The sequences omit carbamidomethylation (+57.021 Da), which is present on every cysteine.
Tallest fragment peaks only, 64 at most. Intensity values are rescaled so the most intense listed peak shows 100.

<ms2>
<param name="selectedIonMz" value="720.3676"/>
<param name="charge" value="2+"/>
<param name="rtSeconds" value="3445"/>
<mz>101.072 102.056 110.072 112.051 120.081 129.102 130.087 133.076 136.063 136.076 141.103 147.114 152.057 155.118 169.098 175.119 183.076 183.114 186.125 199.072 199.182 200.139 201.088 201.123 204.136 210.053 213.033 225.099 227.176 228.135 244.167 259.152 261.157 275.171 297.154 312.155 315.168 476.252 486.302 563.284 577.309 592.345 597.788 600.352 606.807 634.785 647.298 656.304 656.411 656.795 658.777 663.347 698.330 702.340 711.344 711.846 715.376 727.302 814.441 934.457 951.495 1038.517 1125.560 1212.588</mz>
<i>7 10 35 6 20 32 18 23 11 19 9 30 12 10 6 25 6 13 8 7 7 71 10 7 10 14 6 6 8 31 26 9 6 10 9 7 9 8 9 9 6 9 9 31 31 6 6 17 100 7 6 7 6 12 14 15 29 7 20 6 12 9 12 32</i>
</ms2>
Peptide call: NISSSHVDNPLTR
Match probability: 0.99
Modifications: none
Chemical formula: C59H98N20O22
Error: +2.9 ppm
Intensity explained: 45%
Bond coverage: 10 of 12
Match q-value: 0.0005
From protein: Suppressor of Ty 6 homolog (emb-5, P34703)
Organism: Caenorhabditis elegans
Identified fragments: 175.119 = y1, 486.302 = y4, 600.352 = y5, 715.376 = y6, 814.441 = y7, 951.495 = y8, 476.252 = y8++, 1038.517 = y9, 1125.560 = y10, 563.284 = y10++, 1212.588 = y11, 606.807 = y11++, 663.347 = y12++, 228.135 = b2, 315.168 = b3, 934.457 = y8-NH3, 597.788 = y11-H2O++, 297.154 = b3-H2O, 200.139 = a2, 711.846 = precursor-NH3++, 183.114 = int IS-H2O, 201.123 = int IS, 225.099 = int SH, 110.072 = immonium H

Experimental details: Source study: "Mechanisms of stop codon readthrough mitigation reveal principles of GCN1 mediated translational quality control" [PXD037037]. The study covers Caenorhabditis elegans and Homo sapiens. The digest was prepared with trypsin. Spectra were acquired by HCD fragmentation; the instrument was Q Exactive HF.